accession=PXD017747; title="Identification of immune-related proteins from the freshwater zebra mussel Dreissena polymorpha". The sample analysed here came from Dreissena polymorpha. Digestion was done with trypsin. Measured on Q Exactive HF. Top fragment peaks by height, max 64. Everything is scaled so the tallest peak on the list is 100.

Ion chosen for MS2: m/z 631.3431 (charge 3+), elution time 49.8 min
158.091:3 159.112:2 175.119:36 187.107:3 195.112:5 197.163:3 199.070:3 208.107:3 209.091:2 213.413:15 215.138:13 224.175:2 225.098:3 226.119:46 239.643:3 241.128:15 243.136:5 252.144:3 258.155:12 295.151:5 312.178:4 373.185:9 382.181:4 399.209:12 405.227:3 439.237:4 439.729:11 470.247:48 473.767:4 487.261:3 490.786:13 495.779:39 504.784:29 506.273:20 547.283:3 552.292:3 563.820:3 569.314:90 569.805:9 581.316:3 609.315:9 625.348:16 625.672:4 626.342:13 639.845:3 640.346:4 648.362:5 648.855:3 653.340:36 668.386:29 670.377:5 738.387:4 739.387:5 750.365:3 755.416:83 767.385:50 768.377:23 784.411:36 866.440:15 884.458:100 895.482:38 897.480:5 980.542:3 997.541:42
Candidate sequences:
- TRFTFNKLESVVASHR, near certain
Modifications: none | Elemental formula: C84H134N26O24 | Calculated monoisotopic mass: 1891.0064 Da | Explained intensity: 77% | Bonds covered: 14 of 15 | Source protein: Uncharacterized protein (DPMN_145644, A0A9D4J1D9) | Residues: 279-294 | Taxon: Dreissena polymorpha | Precursor neutral mass: 1891.007 Da | Residues whose order the peaks leave open: T1-R2
Peaks accounted for:
158.091 3 y1-NH3
159.112 2 int SV-CO
175.119 36 y1
187.107 3 int SV
195.112 5 n/a
197.163 3 n/a
199.070 3 n/a
208.107 3 n/a
209.091 2 n/a
213.413 15 n/a
215.138 13 int LE-CO
224.175 2 n/a
225.098 3 int SH
226.119 46 n/a
239.643 3 n/a
241.128 15 b2-NH3
243.136 5 int LE
252.144 3 n/a
258.155 12 b2
295.151 5 y2-NH3
312.178 4 y2
373.185 9 n/a
382.181 4 y3-NH3
399.209 12 y3
405.227 3 b3
439.237 4 b7-H2O²⁺
439.729 11 b7-NH3²⁺
470.247 48 y4
473.767 4 n/a
487.261 3 n/a
490.786 13 n/a
495.779 39 b8-H2O²⁺
504.784 29 b8²⁺
506.273 20 b4
547.283 3 n/a
552.292 3 y5-NH3
563.820 3 n/a
569.314 90 y5
569.805 9 n/a
581.316 3 n/a
609.315 9 n/a
625.348 16 a5
625.672 4 prec-NH3³⁺
626.342 13 n/a
639.845 3 n/a
640.346 4 n/a
648.362 5 n/a
648.855 3 n/a
653.340 36 b5
668.386 29 y6
670.377 5 n/a
738.387 4 y7-NH3
739.387 5 a6
750.365 3 n/a
755.416 83 y7
767.385 50 b6
768.377 23 n/a
784.411 36 n/a
866.440 15 y8-H2O
884.458 100 y8
895.482 38 b7
897.480 5 n/a
980.542 3 n/a
997.541 42 y9